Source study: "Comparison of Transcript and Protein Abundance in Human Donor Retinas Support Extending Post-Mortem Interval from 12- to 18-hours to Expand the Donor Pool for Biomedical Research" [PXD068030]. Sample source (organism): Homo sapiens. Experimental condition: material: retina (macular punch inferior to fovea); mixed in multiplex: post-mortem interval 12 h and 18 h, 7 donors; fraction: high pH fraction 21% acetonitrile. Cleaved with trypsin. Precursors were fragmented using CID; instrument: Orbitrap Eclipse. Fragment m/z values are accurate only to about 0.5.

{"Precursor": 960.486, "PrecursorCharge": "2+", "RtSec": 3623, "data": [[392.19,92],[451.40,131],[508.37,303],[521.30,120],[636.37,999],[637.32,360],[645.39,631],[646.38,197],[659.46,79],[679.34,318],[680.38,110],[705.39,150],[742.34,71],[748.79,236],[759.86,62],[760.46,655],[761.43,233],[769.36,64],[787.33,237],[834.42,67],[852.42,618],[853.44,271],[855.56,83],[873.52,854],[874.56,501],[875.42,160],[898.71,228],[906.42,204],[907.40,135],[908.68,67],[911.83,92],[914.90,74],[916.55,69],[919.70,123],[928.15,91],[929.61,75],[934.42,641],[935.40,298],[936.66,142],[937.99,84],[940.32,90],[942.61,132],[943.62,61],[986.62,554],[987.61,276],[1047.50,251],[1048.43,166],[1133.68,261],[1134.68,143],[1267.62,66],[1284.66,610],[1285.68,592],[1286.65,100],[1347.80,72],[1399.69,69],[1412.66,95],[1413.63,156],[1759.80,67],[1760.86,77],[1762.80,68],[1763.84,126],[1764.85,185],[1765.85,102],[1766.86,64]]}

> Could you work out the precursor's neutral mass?
Take the m/z, subtract 1.00728, multiply what remains by 2, and you get 1918.957 Da.

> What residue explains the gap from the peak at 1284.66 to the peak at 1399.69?
The observed gap, 115.03, agrees with the residue mass of aspartate (D), 115.03.

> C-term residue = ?
That is lysine (K).

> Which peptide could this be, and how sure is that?
(tmtpro)-SEDC(triox)FILDHGK(tmtpro)
How sure: 90%
Next best: n/a

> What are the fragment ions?
451.40 = y1+ +K(tmtpro), 508.37 = y2+ +G, 645.39 = y3+ +H, 760.46 = y4+ +D, 873.52 = y5+ +L, 986.62 = y6+ +I, 1133.68 = y7+ +F, 1284.66 = y8+ +C(triox), 1399.69 = y9+ +D, 392.19 = b1+ +(tmtpro)-S, 521.30 = b2+ +E, 636.37 = b3+ +D, 787.33 = b4+ +C(triox), 934.42 = b5+ +F, 1047.50 = b6+ +I, 1412.66 = b9+ +LDH, 742.34 = y4-H2O+, 855.56 = y5-H2O+, 1267.62 = y8-NH3+, 769.36 = b4-H2O+, 916.55 = b5-H2O+, 906.42 = a5+, 637.32 = b3+ M+1, 646.38 = y3+ M+1, 761.43 = y4+ M+1, 874.56 = y5+ M+1, 935.40 = b5+ M+1, 987.61 = y6+ M+1, 1048.43 = b6+ M+1, 1134.68 = y7+ M+1, 1285.68 = y8+ M+1